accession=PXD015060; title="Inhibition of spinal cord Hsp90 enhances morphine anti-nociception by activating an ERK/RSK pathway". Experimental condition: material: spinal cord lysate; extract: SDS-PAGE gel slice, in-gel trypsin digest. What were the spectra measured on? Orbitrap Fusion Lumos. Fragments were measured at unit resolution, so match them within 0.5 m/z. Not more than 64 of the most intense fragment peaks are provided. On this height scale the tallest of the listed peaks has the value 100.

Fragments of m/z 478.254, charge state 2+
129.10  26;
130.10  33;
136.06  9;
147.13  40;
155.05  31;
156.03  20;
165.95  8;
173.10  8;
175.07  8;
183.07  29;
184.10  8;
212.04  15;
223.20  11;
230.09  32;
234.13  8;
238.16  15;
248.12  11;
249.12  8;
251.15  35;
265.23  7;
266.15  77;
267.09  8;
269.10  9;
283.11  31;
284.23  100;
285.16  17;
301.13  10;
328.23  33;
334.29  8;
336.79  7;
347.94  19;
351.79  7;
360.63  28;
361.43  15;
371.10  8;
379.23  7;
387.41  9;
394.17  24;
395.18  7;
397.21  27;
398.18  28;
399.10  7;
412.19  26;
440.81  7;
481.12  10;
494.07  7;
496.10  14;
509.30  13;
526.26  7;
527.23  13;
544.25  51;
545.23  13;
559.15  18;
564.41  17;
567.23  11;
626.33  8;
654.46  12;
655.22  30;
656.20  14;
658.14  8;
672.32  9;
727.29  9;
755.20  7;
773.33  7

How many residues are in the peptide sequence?
It has 8 residues.

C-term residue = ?
Lysine, K.

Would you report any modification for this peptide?
Yes, as follows: cyclisation to pyroglutamate on the N-terminus.

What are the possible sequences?
(-17.03)-QATQFLHK
Reliability: secure, 99%

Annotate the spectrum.
129.10 y1-18, 147.13 y1, 155.05 a2, 165.95 b2-17, 183.07 b2, 266.15 b3-18 or y2-18, 284.23 y2 or b3, 336.79 y5^2, 379.23 y3-18, 387.41 y6^2, 394.17 b4-18, 397.21 y3, 412.19 b4, 526.26 y4-18, 544.25 y4, 545.23 y4+i, 559.15 b5, 672.32 y5 or b6, 773.33 y6

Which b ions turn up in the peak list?
b2, b4 and b5.

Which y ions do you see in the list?
y1, y3, y4, y5 and y6.